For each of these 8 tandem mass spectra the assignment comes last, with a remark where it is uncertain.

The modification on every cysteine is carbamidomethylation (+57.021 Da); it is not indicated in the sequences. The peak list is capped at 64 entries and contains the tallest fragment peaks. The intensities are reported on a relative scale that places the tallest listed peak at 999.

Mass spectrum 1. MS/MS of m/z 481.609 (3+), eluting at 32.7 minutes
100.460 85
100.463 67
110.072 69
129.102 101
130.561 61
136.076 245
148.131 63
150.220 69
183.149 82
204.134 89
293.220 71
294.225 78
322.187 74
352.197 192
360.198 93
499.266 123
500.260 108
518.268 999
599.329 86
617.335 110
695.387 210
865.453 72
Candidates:
* TLHFITLVGTQGR, probability 90%
Bond coverage: 5 of 12
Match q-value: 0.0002
Taxon: Mus musculus
Peak labels: imm H 110.072, b3 352.197, y3 360.198, b4 499.266, y5-18 500.260, y5 518.268, y6-18 599.329, y6 617.335, b6-18 695.387

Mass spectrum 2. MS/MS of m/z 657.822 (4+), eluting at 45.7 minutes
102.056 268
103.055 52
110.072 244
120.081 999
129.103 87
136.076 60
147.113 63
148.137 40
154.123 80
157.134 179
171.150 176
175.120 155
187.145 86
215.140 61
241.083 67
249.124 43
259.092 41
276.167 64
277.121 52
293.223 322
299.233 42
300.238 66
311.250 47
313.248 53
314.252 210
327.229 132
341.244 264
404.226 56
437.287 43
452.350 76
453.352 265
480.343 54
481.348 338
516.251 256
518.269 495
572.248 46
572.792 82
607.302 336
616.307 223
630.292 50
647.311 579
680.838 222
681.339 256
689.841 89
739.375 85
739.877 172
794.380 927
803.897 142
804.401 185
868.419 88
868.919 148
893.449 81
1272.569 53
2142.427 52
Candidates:
* TLLHDADAGHLSFVEEVFENQTR, probability 99%
Bond coverage: 14 of 22
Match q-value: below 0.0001
Taxon: Mus musculus
Peak labels: imm E 102.056, imm H 110.072, imm F 120.081, y1 175.120, a2 187.145, b2 215.140, int EE-18 241.083, int FE-28 249.124, int EE 259.092, y2 276.167, int FE 277.121, y3 404.226, b10^2+ 516.251, y4 518.269, b11^2+ 572.792, b12-18^2+ 607.302, b12^2+ 616.307, y5 647.311, b13-18^2+ 680.838, b13-18^2+ isotope 681.339, b13^2+ 689.841, b14^2+ 739.375, y6 794.380, b15^2+ 803.897, b15^2+ isotope 804.401, b16^2+ 868.419, b16^2+ isotope 868.919, y7 893.449

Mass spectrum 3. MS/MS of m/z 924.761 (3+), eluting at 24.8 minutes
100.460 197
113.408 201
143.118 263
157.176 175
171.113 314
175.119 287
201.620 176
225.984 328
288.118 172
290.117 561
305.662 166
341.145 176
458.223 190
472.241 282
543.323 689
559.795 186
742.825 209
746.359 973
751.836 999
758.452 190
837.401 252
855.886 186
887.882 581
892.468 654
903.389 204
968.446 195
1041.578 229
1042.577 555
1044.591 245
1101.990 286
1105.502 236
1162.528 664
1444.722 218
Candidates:
* VAATDLAEGVAPSGSM[Oxidation]HGSSGQPGGSSWR, probability 90%
Bond coverage: 7 of 28
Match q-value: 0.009
Taxon: Mus musculus
Peak labels: a2 143.118, b2 171.113, y1 175.119, int ATD 288.118, b5 458.223, y7 746.359, y18-64^2+ 855.886, y18^2+ 887.882, y11 1105.502, y12 1162.528

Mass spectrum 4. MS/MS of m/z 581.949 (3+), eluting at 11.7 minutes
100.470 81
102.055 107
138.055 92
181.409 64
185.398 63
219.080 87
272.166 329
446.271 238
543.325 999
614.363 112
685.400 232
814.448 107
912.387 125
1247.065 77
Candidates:
* AM[Oxidation]IGHTDSTEAAPGTIR, probability 90%
Bond coverage: 6 of 16
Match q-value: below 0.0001
Taxon: Mus musculus
Peak labels: imm E 102.055, b2 219.080, y5^2+ 272.166, y4 446.271, y5 543.325, y6 614.363, y7 685.400, y8 814.448, b9-18 912.387

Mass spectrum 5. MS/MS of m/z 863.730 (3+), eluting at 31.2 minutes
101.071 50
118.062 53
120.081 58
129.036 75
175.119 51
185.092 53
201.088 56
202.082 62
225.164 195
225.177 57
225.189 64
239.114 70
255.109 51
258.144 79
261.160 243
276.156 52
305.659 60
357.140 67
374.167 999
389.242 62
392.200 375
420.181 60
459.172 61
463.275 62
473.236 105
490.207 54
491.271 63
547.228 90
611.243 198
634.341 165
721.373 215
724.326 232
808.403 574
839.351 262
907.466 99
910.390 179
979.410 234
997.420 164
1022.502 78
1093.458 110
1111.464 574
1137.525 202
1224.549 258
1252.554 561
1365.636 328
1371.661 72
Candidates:
* THQEDIDASNIIDDDVSSGSTIEK, probability 99%
Bond coverage: 17 of 23
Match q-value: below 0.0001
Taxon: Mus musculus
Peak labels: imm Q 101.071, int SN 202.082, b2 239.114, y2-18 258.144, y2 276.156, y3 389.242, b7^2+ 420.181, int IDDD 459.172, b9-18^2+ 490.207, b10-18^2+ 547.228, b5 611.243, y6 634.341, y7 721.373, b6 724.326, y8 808.403, b7 839.351, y9 907.466, b8 910.390, b9-18 979.410, b9 997.420, y10 1022.502, b10-18 1093.458, b10 1111.464, y11 1137.525, b11 1224.549, y12 1252.554, y13 1365.636

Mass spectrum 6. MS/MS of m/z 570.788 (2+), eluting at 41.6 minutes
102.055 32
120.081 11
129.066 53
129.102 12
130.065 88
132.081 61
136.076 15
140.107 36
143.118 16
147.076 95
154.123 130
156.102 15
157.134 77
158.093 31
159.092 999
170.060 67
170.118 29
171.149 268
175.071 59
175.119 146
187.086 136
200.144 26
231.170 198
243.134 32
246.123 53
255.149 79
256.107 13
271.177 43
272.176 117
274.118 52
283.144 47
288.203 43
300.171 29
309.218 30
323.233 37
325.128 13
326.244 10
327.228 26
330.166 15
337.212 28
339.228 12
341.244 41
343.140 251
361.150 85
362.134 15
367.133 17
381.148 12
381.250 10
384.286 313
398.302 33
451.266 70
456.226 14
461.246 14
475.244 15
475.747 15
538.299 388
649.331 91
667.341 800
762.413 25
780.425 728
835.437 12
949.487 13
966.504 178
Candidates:
* SSWLESYLR, probability 99%
Bond coverage: 7 of 8
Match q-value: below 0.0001
Taxon: Mus musculus
Peak labels: imm E 102.055, imm Y 136.076, a2 147.076, y1-17 158.093, imm W 159.092, b2 175.071, y1 175.119, int LE 243.134, int SW-28 246.123, int SW-18 256.107, y2-17 271.177, int WL-28 272.176, int SW 274.118, y2 288.203, int WL 300.171, int LES 330.166, b3-18 343.140, b3 361.150, y3 451.266, b4-18 456.226, y7-17^2+ 475.244, y7-17^2+ isotope 475.747, y4 538.299, y5-18 649.331, y5 667.341, y6-18 762.413, y6 780.425, y7 966.504

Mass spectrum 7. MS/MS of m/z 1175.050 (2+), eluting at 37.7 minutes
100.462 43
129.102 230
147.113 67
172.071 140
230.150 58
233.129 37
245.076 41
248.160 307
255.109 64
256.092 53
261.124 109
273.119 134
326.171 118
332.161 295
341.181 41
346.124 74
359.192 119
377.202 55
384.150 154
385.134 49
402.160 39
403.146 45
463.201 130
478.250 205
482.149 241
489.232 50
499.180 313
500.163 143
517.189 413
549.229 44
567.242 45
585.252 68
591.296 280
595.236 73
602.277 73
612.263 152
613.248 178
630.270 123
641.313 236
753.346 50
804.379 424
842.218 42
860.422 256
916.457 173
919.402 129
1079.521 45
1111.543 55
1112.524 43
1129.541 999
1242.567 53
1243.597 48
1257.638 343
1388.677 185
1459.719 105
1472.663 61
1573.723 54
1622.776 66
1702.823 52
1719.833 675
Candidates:
* NGTEDLPYAMKPIDYYTETK, probability 99%
Bond coverage: 17 of 19
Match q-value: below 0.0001
Taxon: Mus musculus
Peak labels: y1-18 129.102, y1 147.113, b2 172.071, y2-18 230.150, int PY-28 233.129, int ED 245.076, y2 248.160, b3-18 255.109, b3-17 256.092, int PY 261.124, b3 273.119, int DLP 326.171, int PYA 332.161, int TED 346.124, y3-18 359.192, y3 377.202, b4-18 384.150, b4-17 385.134, b4 402.160, int GTED 403.146, int PYAM 463.201, y4 478.250, int DLPY 489.232, b5-18 499.180, b5-17 500.163, b5 517.189, int PYAMK 591.296, b11-17^2+ 602.277, b6-18 612.263, b6-17 613.248, b6 630.270, y5 641.313, int PIDYYT 753.346, y6 804.379, y14^2+ 860.422, y7 919.402, y9-17 1112.524, y9 1129.541, y10 1257.638, y11 1388.677, y12 1459.719, y13 1622.776, y14 1719.833

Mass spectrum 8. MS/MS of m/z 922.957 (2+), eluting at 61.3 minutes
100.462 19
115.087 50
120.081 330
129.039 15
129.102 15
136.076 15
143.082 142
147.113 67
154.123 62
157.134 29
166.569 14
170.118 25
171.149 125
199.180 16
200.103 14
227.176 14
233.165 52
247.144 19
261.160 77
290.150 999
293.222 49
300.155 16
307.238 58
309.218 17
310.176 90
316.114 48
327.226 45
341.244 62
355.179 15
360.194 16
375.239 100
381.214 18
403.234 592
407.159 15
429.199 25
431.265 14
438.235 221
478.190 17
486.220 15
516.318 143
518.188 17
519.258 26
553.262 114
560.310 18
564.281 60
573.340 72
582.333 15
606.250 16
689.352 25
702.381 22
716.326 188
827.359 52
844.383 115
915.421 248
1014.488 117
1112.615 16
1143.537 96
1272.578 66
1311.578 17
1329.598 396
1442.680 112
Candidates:
* LLQETM[Oxidation]YM[Oxidation]TVSIIDR, probability 30%
* SASARRPAAAASADRDDR via the M+1 peak, probability 20%
* anything else, probability 50%
Different peptides fit this precursor.
Peak labels (first sequence): imm Y 136.076, a2 199.180, b2 227.176, y2 290.150, y3 403.234, y4 516.318, b11-18 1311.578, b11 1329.598, b12 1442.680

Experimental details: Species sampled: Mus musculus. Biotinylated probe pulldowns from NIH3T3 cell lysates; on-bead reduction, alkylation and trypsin digestion; C18 stage-tip desalting; TMT6/TMT10 labelling or label-free; Orbitrap Eclipse with real-time search and Q Exactive HF. Digest: trypsin. Method used for fragmentation: HCD.